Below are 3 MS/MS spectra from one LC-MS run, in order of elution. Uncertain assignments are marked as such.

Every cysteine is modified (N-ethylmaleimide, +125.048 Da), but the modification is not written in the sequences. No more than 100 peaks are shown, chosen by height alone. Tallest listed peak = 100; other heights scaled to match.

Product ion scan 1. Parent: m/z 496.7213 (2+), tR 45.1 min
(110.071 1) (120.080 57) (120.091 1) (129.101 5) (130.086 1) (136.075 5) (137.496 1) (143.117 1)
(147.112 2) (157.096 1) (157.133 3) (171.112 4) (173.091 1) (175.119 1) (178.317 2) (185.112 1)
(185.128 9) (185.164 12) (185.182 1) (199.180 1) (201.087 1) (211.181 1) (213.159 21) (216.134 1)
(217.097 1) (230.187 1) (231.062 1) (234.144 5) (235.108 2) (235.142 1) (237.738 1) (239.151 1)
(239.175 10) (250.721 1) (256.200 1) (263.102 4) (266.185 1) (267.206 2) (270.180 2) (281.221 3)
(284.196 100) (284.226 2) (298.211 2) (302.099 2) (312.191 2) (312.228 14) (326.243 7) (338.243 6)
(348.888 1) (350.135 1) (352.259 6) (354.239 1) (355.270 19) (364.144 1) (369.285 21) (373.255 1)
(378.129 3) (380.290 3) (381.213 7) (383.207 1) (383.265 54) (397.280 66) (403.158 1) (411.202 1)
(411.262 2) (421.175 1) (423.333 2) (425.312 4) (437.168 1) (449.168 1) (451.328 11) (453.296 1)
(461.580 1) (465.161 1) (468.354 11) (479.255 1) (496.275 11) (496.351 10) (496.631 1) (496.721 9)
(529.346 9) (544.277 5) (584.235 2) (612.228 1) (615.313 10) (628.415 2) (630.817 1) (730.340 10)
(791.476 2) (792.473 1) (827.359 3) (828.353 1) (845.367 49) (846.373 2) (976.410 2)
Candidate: no confident match

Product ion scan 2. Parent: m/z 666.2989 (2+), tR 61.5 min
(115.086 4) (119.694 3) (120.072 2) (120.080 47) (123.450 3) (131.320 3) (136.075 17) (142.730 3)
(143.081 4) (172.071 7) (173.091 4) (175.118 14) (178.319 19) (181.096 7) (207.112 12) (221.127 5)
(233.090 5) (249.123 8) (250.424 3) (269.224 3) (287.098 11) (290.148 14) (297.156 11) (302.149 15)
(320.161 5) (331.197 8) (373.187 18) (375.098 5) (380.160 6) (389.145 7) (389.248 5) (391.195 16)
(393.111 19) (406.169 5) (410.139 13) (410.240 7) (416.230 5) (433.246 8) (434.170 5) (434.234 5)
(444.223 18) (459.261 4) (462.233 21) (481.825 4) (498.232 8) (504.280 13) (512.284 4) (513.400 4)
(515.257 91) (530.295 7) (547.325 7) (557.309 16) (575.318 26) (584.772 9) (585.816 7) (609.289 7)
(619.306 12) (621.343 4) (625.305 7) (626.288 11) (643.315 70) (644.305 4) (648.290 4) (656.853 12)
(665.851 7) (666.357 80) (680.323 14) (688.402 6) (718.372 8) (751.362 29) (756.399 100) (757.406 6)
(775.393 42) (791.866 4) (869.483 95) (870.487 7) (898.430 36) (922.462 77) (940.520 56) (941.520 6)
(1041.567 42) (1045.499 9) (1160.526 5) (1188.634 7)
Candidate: GNDFFAAGEFEK (prob. 80%) / another sequence or form (prob. 20%)
Ions assigned:
* 120.080 = F immonium
* 898.430 = y8
* 751.362 = y7
* 680.323 = y6
* 287.098 = b3
* 1045.499 = y9
* 172.071 = b2
* 609.289 = y5
* 1160.526 = y10
* 434.170 = b4
* 406.169 = a4

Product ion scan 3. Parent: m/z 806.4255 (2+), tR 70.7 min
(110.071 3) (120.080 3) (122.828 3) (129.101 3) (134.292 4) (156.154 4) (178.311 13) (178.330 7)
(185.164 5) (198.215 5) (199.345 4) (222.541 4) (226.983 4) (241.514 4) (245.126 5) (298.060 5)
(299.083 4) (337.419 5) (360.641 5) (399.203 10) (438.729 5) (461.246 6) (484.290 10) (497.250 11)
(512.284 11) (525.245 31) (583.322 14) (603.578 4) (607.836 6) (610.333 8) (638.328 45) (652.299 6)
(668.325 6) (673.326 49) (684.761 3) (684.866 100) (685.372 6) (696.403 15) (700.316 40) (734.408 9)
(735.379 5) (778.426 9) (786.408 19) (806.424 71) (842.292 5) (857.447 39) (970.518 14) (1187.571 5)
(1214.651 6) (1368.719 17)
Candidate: GSVPGPFLAIPDQSAR (prob. 99%)
Ions assigned:
* 684.866 = y13^2+
* 806.424 = precursor^2+
* 673.326 = y6
* 857.447 = y8
* 786.408 = y7
* 1368.719 = y13
* 583.322 = int(PGPFLA)
* 512.284 = int(PGPFL)
* 399.203 = int(PGPF)
* 461.246 = y4
* 1214.651 = y11
* 685.372 = y13^2+ isotope
* 245.126 = int(PF)
* 120.080 = F immonium

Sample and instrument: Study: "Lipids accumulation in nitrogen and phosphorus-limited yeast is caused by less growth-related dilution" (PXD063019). The study's record names Yarrowia lipolytica and Rhodotorula toruloides. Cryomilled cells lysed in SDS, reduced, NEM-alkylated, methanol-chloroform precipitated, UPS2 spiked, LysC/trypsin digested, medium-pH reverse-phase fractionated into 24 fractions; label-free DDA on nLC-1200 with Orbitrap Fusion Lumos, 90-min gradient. Experimental condition: strain: IFO0880; material: cells; method: label-free data-dependent acquisition, Orbitrap Fusion Lumos. The protease here was trypsin. Which fragmentation method? HCD.